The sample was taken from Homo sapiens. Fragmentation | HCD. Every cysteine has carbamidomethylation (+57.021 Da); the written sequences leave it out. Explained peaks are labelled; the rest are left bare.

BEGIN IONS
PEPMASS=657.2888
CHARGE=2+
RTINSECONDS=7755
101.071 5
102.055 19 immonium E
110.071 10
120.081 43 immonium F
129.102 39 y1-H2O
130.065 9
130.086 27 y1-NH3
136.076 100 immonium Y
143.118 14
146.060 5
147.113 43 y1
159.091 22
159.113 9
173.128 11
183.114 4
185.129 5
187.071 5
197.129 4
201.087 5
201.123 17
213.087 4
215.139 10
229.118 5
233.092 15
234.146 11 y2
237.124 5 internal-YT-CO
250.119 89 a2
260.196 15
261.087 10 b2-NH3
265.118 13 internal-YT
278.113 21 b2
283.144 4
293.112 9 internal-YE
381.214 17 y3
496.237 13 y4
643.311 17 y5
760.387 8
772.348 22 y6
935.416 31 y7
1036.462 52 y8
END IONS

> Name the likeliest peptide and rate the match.
NYTYEFDFSK
ID confidence: secure

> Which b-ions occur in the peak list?
b2.